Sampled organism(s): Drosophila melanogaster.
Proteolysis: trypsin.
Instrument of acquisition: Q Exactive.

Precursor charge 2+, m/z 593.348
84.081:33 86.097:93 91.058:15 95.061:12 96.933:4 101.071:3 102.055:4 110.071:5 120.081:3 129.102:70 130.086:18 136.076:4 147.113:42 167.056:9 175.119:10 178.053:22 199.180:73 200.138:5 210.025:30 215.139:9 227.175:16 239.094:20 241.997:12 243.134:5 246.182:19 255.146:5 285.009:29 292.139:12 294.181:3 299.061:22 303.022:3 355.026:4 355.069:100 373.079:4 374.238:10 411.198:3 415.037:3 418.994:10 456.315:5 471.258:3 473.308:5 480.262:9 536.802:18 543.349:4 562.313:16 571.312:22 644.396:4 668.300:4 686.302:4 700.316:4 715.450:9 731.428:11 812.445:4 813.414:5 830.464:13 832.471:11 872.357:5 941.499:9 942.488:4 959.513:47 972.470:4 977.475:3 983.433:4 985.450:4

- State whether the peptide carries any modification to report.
  None.

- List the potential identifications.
  IIEDNKVNIK (prob. 99%)

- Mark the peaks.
  imm(L/I) (86.097), a2 (199.180), y1-H2O (129.102), y8 (959.513), y1 (147.113), imm(K-NH3) (84.081), y9++ (536.802), y1-NH3 (130.086), b2 (227.175), y7 (830.464), y3 (374.238), y8++ (480.262), y6 (715.450), y8-H2O (941.499), y4 (473.308), y8-NH3 (942.488), b7 (812.445), imm(E) (102.055), y8-H2O++ (471.258)